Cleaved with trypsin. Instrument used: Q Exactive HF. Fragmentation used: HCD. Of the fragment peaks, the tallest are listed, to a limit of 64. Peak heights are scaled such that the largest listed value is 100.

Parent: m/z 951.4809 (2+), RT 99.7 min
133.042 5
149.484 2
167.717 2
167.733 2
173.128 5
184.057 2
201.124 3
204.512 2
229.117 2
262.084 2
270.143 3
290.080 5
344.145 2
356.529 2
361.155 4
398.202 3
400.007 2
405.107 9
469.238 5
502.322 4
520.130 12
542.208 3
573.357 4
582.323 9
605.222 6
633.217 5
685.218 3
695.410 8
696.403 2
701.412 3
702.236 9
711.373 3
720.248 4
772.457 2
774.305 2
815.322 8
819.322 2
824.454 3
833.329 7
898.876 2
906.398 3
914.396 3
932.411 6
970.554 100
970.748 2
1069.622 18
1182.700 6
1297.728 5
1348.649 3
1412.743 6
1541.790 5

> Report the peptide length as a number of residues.
17 amino acid residues.

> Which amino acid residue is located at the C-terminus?
Lysine [K].

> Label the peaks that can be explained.
502.322 is y4 | 573.357 is y5 | 701.412 is y6 | 772.457 is y7 | 970.554 is y9 | 1069.622 is y10 | 1182.700 is y11 | 1297.728 is y12 | 1412.743 is y13 | 1541.790 is y14 | 201.124 is b2 | 361.155 is b3 | 605.222 is b5 | 720.248 is b6 | 833.329 is b7 | 932.411 is b8 | 702.236 is b6-H2O | 815.322 is b7-H2O | 914.396 is b8-H2O | 173.128 is a2 | 229.117 is int. DL | 262.084 is int. C[Carbamidomethyl]E-CO | 270.143 is int. PTA | 290.080 is int. C[Carbamidomethyl]E | 344.145 is int. DDL | 398.202 is int. PTAQ | 405.107 is int. C[Carbamidomethyl]ED | 469.238 is int. PTAQA | 520.130 is int. C[Carbamidomethyl]EDD | 582.323 is int. PTAQAL | 133.042 is imm(C(cam))

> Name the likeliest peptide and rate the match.
- SLC[Carbamidomethyl]EDDLVPTAQALIEK (confident)

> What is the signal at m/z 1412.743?
mz=1412.743; ion=y13; description=the last 13 residues (DDLVPTAQALIEK), charge 1+

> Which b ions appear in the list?
b2, b3, b5, b6, b7 and b8.

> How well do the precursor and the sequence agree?
Computed m/z 951.4799, giving +1.1 ppm error.